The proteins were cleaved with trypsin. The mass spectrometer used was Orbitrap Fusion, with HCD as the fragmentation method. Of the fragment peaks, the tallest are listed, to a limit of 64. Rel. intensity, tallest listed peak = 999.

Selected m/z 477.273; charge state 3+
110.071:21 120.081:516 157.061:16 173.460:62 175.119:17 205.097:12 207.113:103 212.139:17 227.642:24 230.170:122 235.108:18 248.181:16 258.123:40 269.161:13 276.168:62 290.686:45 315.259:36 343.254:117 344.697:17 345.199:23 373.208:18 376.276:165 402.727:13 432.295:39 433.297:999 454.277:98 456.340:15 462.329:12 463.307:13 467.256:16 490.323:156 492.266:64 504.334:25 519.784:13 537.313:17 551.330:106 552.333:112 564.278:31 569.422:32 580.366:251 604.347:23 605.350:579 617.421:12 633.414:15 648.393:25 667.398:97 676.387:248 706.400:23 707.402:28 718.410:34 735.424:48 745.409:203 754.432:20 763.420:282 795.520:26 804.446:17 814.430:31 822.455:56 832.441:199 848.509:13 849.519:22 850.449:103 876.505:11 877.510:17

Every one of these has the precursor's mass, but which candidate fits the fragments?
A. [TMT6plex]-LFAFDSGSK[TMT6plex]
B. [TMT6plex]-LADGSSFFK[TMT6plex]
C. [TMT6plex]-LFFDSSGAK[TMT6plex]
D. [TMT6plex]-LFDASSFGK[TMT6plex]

Option D. Matches among the b and y ions: 4 for A, 2 for B, 4 for C and 12 for D.

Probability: 0.99
Fragment matches: y(2) = 433.297, b(3) = 605.350, imm(F) = 120.081, b(5) = 763.420, y(3) = 580.366, b(4) = 676.387, b(5)-H2O = 745.409, b(6)-H2O = 832.441, y(1) = 376.276, b(2) = 490.323, cleaved tag = 230.170, b(1) = 343.254, b(6) = 850.449, int SF-CO = 207.113, y(4) = 667.398, a(6) = 822.455, a(5) = 735.424, y(3)++ = 290.686, a(1) = 315.259, a(4) = 648.393, y(5) = 754.432, int SF = 235.108, a(2) = 462.329, int FG = 205.097